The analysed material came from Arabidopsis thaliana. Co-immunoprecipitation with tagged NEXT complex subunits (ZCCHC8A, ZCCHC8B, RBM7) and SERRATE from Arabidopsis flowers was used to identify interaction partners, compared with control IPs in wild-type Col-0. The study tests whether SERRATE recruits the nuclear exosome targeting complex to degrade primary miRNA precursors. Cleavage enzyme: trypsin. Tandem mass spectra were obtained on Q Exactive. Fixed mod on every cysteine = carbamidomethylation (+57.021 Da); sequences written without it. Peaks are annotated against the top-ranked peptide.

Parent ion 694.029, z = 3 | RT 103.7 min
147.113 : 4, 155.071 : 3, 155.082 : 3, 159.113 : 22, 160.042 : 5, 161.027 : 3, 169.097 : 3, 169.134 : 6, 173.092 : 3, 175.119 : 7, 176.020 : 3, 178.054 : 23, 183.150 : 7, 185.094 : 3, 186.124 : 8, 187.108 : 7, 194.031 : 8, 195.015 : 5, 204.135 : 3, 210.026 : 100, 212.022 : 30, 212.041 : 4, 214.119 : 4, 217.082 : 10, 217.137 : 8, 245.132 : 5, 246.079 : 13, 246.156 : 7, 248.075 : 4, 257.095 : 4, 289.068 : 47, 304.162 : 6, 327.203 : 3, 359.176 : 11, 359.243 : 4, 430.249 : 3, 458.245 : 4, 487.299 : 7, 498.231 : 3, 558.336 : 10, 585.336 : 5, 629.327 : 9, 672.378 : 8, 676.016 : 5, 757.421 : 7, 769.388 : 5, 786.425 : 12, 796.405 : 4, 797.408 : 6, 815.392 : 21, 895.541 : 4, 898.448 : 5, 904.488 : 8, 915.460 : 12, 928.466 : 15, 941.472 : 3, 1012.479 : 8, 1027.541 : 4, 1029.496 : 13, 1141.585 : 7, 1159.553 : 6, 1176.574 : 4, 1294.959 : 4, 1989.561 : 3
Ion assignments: 1029.496 (y9), 786.425 (y7), 915.460 (y8), 558.336 (y5), 672.378 (y6), 1012.479 (y9-NH3), 904.488 (b10), 757.421 (b9), 487.299 (y4), 175.119 (y1), 246.156 (y2), 1159.553 (y10-NH3), 769.388 (y7-NH3), 585.336 (b7), 898.448 (y8-NH3), 359.243 (y3), 1176.574 (y10)
Candidate: AGKSGIATAFFNENNAQLAR (prob. 90%)
Modified residues: none; Formula: C90H142N28O29; Calculated monoisotopic mass: 2079.0498 Da; Matched intensity: 21%; Precursor neutral mass: 2079.065 Da; Residues the ladder does not order: A1-A7, T8-A9